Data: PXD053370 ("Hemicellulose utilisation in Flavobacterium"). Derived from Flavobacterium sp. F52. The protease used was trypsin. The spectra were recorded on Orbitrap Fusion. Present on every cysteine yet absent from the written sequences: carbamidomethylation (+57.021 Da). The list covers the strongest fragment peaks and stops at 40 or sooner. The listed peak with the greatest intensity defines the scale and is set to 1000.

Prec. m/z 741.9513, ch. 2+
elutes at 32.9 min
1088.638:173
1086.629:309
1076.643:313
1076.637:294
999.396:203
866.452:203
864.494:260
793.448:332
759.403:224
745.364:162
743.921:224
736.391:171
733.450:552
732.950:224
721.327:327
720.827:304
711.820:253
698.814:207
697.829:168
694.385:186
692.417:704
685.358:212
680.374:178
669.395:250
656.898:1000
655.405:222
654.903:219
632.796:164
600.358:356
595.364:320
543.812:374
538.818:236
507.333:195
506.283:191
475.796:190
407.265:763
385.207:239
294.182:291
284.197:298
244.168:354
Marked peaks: 294.182 = y2, 407.265 = y3, 1086.629 = y9, 543.812 = y9 2+, 600.358 = y10 2+, 656.898 = y11 2+, 692.417 = y12 2+, 284.197 = b3, 736.391 = b7, 864.494 = b8, 1076.643 = b10, 538.818 = b10 2+, 595.364 = b11 2+, 732.950 = precursor-H2O 2+, 733.450 = precursor-NH3 2+
Peptide candidates: {"VALLSHDKVLLFK": "high, 99%"}
Mods: none
Molecular formula: C71H119N17O17
Monoisotopic mass: 1481.8970 Da
Mass error: -6.0 ppm
Cleavages seen: 8 of 12
Order not shown by the fragments: S5-D7, V9-L10, F12-K13